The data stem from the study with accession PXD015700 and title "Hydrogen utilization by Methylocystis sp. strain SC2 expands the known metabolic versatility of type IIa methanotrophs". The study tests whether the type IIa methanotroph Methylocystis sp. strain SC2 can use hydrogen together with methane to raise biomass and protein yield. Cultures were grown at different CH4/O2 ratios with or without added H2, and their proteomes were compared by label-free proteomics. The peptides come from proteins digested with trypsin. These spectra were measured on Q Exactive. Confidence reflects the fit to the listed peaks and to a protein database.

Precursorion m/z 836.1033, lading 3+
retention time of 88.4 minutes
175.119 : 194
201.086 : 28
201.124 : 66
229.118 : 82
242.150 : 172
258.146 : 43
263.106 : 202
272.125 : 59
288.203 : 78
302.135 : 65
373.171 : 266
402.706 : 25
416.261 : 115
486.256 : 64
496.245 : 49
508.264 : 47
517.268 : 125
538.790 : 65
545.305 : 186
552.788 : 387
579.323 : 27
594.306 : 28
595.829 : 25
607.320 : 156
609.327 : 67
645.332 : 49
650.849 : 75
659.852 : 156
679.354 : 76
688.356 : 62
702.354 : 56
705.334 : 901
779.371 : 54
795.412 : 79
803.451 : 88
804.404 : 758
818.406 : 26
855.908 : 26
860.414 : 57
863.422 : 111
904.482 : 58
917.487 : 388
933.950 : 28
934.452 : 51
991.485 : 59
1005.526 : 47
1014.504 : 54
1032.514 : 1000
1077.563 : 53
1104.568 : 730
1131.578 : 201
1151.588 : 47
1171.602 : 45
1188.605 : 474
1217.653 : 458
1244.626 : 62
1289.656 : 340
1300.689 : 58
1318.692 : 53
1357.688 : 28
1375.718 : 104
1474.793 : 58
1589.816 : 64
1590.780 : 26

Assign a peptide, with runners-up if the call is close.
  IQVEHPVTEAITGVDLVC[Carbamidomethyl]EQIR | 99%

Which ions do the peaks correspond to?
y(1) (175.12) | y(2) (288.20) | y(3) (416.26) | y(4) (545.31) | y(5) (705.33) | y(6) (804.40) | y(6) 2+ (402.71) | y(7) (917.49) | y(8) (1032.51) | y(9) (1131.58) | y(10) (1188.61) | y(11) (1289.66) | y(11) 2+ (645.33) | b(2) (242.15) | b(5) (607.32) | b(8) (904.48) | b(9) 2+ (517.27) | b(10) (1104.57) | b(10) 2+ (552.79) | b(11) (1217.65) | b(11) 2+ (609.33) | b(12) (1318.69) | b(12) 2+ (659.85) | b(13) (1375.72) | b(14) (1474.79) | b(15) (1589.82) | b(15) 2+ (795.41) | y(8)-H2O (1014.50) | b(9)-H2O 2+ (508.26) | b(12)-H2O (1300.69) | b(12)-H2O 2+ (650.85) | b(13)-H2O 2+ (679.35) | a(5) (579.32) | int EA (201.09) | int VT (201.12) | int VE (229.12) | int TGV (258.15) | int GVD (272.13) | int TEA (302.14) | int TGVD (373.17)

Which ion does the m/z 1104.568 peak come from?
Ion: b(10). m/z: 1104.568. Corresponds to the first 10 residues (IQVEHPVTEA), charge 1+.

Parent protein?
Biotin carboxylase (accC, A0A9W6GU41, Methylocystis echinoides), residues 292 to 313 (not unique: other genes encoding it, 1).